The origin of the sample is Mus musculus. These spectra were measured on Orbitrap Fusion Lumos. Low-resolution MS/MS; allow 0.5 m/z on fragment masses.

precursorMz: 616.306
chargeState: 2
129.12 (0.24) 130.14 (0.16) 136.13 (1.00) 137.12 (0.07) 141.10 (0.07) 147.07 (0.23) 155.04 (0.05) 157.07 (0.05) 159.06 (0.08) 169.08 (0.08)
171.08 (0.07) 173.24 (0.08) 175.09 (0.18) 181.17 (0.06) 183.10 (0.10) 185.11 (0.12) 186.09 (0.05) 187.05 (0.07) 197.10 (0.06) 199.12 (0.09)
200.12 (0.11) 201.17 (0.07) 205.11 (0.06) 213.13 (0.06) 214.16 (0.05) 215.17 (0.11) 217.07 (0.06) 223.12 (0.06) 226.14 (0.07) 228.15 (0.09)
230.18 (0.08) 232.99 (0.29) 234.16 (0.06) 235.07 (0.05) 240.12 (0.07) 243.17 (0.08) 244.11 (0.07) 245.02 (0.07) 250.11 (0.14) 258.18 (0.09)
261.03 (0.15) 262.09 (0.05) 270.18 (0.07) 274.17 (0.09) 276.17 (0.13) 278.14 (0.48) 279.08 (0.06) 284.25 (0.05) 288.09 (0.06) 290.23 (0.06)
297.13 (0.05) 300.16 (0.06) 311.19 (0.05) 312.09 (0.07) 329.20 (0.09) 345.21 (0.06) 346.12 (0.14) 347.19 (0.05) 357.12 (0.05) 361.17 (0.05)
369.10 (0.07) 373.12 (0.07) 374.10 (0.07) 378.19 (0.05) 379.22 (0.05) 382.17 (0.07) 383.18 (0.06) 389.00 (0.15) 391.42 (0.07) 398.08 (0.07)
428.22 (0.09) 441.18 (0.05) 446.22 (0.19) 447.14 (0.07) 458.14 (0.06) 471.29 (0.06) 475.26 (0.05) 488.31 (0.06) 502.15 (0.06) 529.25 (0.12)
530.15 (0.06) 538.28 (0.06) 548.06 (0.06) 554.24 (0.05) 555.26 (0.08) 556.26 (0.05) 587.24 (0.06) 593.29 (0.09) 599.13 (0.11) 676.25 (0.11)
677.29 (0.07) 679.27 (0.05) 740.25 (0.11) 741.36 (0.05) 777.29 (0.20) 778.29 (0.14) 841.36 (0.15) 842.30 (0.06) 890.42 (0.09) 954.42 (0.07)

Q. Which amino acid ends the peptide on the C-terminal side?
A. K, that is, lysine.

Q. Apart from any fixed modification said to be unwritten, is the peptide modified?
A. Yes, the peptide is modified: oxidation on M6.

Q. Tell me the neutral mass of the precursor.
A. Using (m/z − 1.00728) × 2, the mass is 1230.597 Da.

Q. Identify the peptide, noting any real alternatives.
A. YNITFM(ox)GLEK
Est. probability: 99%
Other possibilities: n/a

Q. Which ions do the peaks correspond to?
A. b(2)+ at 278.14, y(1)-H2O+ at 129.12, y(1)+ at 147.07, y(4)+ at 446.22, b(2)-NH3+ at 261.03, y(3)+ at 389.00, y(7)+ at 841.36, a(2)+ at 250.11, y(2)+ at 276.17, y(6)+ at 740.25, y(2)-H2O+ at 258.18, y(5)+ at 593.29, y(4)-H2O+ at 428.22, y(4)+ iso1 at 447.14, b(3)-NH3+ at 374.10, b(3)-H2O+ at 373.12, y(8)+ at 954.42, y(7)+ iso1 at 842.30, b(4)-NH3+ at 475.26, y(6)+ iso1 at 741.36

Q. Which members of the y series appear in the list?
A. y1, y2, y3, y4, y5, y6, y7 and y8.

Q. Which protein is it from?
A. Histone deacetylase 11 (Hdac11, Q91WA3), residues 24 to 33.